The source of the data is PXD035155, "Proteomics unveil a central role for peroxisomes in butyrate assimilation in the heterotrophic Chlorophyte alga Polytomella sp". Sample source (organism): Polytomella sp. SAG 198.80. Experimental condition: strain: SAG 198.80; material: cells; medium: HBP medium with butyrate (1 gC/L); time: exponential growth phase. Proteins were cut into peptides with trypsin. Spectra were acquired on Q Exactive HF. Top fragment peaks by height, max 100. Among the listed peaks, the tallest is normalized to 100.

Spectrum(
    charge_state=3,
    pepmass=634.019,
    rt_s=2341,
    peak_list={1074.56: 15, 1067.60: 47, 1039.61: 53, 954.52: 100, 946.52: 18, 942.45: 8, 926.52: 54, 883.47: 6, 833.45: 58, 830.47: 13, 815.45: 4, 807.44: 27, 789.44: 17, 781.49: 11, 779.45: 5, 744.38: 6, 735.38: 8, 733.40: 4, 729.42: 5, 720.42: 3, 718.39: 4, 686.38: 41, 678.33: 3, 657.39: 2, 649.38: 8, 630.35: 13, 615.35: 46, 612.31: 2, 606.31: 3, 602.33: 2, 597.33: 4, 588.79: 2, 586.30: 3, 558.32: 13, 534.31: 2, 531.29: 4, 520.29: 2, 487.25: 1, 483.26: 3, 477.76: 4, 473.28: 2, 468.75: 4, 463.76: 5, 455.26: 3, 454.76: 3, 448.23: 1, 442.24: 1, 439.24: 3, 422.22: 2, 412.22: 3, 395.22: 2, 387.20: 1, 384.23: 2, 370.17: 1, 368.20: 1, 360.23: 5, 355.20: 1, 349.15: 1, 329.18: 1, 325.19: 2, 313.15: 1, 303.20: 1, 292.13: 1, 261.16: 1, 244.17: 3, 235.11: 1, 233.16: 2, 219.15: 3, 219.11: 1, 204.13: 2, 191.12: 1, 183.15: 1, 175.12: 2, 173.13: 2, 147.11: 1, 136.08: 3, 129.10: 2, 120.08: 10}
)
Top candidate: APNRPIASFIFAGPTGVGK 99%
Modified residues: none | Molecular formula: C88H138N24O23 | Share of listed intensity explained: 75% | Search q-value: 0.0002 | Source protein: Clp R domain-containing protein (PPAR00522_LOCUS14104, A0A7S0V3A7) | Location: 576-594
Fragment matches:
ion	m/z
y1+	147.11
y2+	204.13
y3+	303.20
y4+	360.23
y6+	558.32
y7+	615.35
y8+	686.38
y9+	833.45
b4+	439.24
b6+	649.38
b6++	325.19
b7+	720.42
b8+	807.44
b9+	954.52
b9++	477.76
b10+	1067.60
b10++	534.31
y1-H2O+	129.10
y7-H2O+	597.33
y9-H2O+	815.45
b4-NH3+	422.22
b8-H2O+	789.44
b8-H2O++	395.22
b9-H2O++	468.75
a8+	779.45
a9+	926.52
a10+	1039.61
internal-FA-CO	191.12
internal-FA	219.11
internal-FI-CO	233.16
internal-SF	235.11
internal-FI	261.16
internal-GPTG	313.15
internal-PTGV	355.20
internal-PNR	368.20
internal-PTGVG	412.22
Imm-F	120.08